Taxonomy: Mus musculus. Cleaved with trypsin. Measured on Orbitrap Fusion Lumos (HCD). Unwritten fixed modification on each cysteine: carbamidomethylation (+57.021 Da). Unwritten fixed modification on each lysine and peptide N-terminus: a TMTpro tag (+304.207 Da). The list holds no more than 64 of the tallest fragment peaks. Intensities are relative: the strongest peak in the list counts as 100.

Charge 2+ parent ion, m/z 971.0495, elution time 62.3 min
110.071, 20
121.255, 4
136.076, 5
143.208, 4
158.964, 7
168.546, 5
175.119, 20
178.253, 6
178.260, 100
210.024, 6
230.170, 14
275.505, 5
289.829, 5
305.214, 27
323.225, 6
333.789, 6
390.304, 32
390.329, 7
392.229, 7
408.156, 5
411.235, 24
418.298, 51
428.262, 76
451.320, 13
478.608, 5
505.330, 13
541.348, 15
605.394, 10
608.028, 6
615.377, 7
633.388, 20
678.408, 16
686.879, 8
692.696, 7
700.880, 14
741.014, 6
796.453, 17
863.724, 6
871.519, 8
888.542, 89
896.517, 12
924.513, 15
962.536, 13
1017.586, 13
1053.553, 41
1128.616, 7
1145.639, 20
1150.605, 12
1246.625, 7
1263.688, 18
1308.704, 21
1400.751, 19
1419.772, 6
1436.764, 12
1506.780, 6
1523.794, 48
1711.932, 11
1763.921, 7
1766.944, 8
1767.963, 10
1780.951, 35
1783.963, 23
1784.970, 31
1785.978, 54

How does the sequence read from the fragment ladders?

The precursor appears at m/z 971.0495 with charge 2+; its neutral mass is 1940.084 Da.

From the C-terminus, the y series, with water plus one proton (19.018) as its origin:
y1 175.119: +156.101 = R
y ion 428.262: +253.143 = possibly P + R
y ion 541.348: +113.086 = L/I
y ion 678.408: +137.060 = H
y ion 888.542: +210.134 = possibly L/I + P
y ion 1017.586: +129.044 = E
y ion 1145.639: +128.053 = Q
y ion 1308.704: +163.065 = Y
y ion 1436.764: +128.060 = Q
y ion 1523.794: +87.030 = S
Between the last y ion and the whole peptide (MH+): 417.30 = L/I with the terminal +304.21

b ladder, read from the N-terminal end, beginning with a proton (1.007):
b1 418.298: +417.291 = L/I with the terminal +304.21
b2 505.330: +87.032 = S
b3 633.388: +128.058 = Q
b4 796.453: +163.065 = Y
b5 924.513: +128.060 = Q
b6 1053.553: +129.040 = E
b7 1150.605: +97.052 = P
b8 1263.688: +113.083 = L/I
b9 1400.751: +137.063 = H

Reading, N- to C-terminus: LSQYQEPLHL(253.143 Da)R (unresolved stretches are given as masses). Mass does not tell L from I, so L stands for either.

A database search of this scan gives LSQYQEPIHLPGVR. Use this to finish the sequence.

- PGV: calculated 253.143, observed 253.143
Its calculated mass is 1940.080 Da, and the precursor gives 1940.084.

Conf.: firm, 99%
What each peak is: 110.07 [H immonium], 136.08 [Y immonium], 175.12 [y1], 305.21 [intact tag], 390.30 [a1], 411.24 [y4-NH3], 418.30 [b1], 428.26 [y4], 505.33 [b2], 541.35 [y5], 605.39 [a3], 615.38 [b3-H2O], 633.39 [b3], 678.41 [y6], 700.88 [b9++], 796.45 [b4], 871.52 [y8-NH3], 888.54 [y8], 896.52 [a5], 924.51 [b5], 962.54 [parent-NH3++], 1017.59 [y9], 1053.55 [b6], 1128.62 [y10-NH3], 1145.64 [y10], 1150.61 [b7], 1263.69 [b8], 1308.70 [y11], 1400.75 [b9], 1436.76 [y12], 1506.78 [y13-NH3], 1523.79 [y13]